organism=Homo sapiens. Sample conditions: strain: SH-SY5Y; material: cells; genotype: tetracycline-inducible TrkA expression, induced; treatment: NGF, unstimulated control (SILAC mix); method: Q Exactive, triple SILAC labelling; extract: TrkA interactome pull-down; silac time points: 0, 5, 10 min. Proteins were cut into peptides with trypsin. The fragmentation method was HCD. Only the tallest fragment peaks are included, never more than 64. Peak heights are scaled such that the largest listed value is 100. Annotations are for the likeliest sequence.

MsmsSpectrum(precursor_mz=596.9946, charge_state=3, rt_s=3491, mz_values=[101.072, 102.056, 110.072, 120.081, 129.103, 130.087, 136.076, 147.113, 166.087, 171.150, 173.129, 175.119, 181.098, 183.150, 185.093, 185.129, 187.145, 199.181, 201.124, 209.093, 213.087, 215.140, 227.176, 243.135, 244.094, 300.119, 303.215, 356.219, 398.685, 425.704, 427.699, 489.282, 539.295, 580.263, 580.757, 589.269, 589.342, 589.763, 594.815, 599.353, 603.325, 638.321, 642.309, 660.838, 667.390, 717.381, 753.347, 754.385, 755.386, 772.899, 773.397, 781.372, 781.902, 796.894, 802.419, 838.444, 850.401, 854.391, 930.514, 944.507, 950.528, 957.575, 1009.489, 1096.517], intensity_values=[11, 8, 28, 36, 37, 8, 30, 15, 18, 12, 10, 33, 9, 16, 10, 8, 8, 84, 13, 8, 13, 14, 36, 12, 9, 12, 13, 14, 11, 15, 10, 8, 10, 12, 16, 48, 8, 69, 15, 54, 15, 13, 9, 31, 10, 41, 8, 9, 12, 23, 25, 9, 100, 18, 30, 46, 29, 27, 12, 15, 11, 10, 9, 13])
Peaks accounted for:
101.07  immonium Q
102.06  immonium E
120.08  immonium F
175.12  y1+
199.18  a2+
215.14  internal LE-CO
227.18  b2+
243.14  internal LE
244.09  internal DQ
303.22  y2+
356.22  b3+
489.28  y4+
539.30  y9++
594.82  y10-NH3++
603.33  y10++
660.84  y11++
717.38  y12++
772.90  y13-H2O++
773.40  y13-H2O++ isotope
781.90  y13++
802.42  y7+
838.44  y14++
930.51  y8+
Matches:
1. ILELDQFKGQQGQ(+0.98)KR | 90%
PTMs: deamidation on Q13
Chemical formula: C78H129N23O25
Monoisotopic mass: 1787.9530 Da
Precursor mass error: +5.0 ppm
Explained intensity: 47%
Bonds covered: 11 of 14
Protein match: X-ray repair cross-complementing protein 6 (XRCC6, P12956)
Location: 116-130
Species: Homo sapiens
Stretches of unproven order: G9-Q11, G12-Q13